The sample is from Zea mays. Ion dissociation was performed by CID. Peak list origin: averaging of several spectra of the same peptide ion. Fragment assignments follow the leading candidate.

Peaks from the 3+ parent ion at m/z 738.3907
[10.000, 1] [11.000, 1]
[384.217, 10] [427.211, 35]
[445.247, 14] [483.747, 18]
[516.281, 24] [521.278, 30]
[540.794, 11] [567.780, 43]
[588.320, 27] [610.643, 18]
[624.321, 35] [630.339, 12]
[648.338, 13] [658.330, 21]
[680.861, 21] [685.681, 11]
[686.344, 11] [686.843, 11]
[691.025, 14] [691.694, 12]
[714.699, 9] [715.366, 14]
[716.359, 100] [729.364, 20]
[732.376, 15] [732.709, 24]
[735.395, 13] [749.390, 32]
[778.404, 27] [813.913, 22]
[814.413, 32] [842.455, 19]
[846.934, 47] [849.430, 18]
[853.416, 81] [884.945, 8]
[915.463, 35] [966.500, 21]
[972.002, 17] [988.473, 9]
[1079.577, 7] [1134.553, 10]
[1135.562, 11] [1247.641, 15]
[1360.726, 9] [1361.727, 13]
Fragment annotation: 445.247 = y4, 516.281 = y5 +A, 716.359 = y7 +EA, 853.416 = y8 +H, 427.211 = y8^2, 966.500 = y9 +L, 483.747 = y9^2, 1079.577 = y10 +L, 686.344 = y12^2 +YE, 778.404 = y14^2 +AL, 846.934 = y15^2 +H, 915.463 = y16^2 +H, 972.002 = y17^2 +L, 648.338 = y17^3, 691.025 = y18^3 +Q, 714.699 = y19^3 +A, 384.217 = b4, 521.278 = b5 +H, 658.330 = b6 +H, 729.364 = b7 +A, 842.455 = b8 +L, 1134.553 = b10 +YE, 567.780 = b10^2, 1247.641 = b11 +L, 624.321 = b11^2, 1360.726 = b12 +L, 680.861 = b12^2, 749.390 = b13^2 +H, 813.913 = b14^2 +E, 849.430 = b15^2 +A, 884.945 = b16^2 +A, 630.339 = a6, 732.376 = precursor-H2O^3, 732.709 = precursor-NH3^3, 686.843 = y12^2 M+1, 814.413 = b14^2 M+1, 1135.562 = b10 M+1, 1361.727 = b12 M+1
ID: AAQLHHALYELLHEAAAAQR, firm
PTMs: none; Elemental formula: C98H153N31O28; Backbone bonds with an ion: 15 of 19; Protein match: indole-2-monooxygenase (CYP71C4, Q43257); Location: 2-21